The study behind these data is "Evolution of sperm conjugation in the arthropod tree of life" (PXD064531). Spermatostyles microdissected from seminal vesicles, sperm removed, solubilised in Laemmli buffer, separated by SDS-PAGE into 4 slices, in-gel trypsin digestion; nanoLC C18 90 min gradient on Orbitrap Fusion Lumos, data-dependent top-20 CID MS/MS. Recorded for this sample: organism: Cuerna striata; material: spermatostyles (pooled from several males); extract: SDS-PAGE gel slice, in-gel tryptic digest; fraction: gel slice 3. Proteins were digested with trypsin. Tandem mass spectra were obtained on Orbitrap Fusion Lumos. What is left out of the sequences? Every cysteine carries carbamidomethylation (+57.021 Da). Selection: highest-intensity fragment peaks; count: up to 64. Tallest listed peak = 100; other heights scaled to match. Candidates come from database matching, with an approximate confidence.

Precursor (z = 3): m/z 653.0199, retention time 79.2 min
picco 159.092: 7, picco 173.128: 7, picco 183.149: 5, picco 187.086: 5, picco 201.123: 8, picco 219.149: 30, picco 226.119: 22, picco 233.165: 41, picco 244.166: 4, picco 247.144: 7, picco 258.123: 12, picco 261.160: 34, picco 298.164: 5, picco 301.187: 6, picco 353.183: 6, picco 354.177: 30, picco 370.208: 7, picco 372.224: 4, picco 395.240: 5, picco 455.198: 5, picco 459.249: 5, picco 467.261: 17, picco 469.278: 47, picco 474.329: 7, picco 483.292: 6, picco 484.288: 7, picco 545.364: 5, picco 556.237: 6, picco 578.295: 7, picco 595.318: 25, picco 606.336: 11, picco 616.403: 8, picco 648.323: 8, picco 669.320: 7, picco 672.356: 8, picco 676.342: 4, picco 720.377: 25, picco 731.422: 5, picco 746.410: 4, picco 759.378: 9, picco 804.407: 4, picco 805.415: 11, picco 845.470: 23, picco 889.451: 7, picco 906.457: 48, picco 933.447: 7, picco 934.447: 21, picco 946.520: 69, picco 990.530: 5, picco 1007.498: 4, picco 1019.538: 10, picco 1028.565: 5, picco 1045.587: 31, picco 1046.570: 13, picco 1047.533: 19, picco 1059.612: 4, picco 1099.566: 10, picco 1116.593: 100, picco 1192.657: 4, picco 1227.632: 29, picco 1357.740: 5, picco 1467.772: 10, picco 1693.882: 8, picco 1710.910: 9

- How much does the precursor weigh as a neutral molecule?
  1956.038 Da [(m/z − 1.00728) × 3].

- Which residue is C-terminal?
  Lysine (K).

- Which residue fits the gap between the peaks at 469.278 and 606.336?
  The interval measures 137.058 and matches histidine (H), residue mass 137.059.

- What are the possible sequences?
  1) FVPQQLQPLWNHPAGPK [secure, 99%]

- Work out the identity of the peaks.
  y2 +PK: 244.166
y3 +G: 301.187
y4 +A: 372.224
y5 +P: 469.278
y6 +H: 606.336
y7 +N: 720.377
y8 +W: 906.457
y9 +L: 1019.538
y10 +P: 1116.593
y12 +LQ: 1357.740
y15 +PQQ: 1710.910
b2 +FV: 247.144
y10-NH3: 1099.566
y11-NH3: 1227.632
y15-NH3: 1693.882
a2: 219.149
PAG internal: 226.119
PQQ internal: 354.177
QQL internal: 370.208
PQQL internal: 467.261
PQQLQ internal: 595.318
PLWNH internal: 648.323
W immonium: 159.092
Probably co-isolated: LFVTNDAATIIK (2+), giving b2 261.160, y4 474.329, y5 545.364, y6 616.403, y8 845.470, y9 946.520, y10 1045.587, y11 1192.657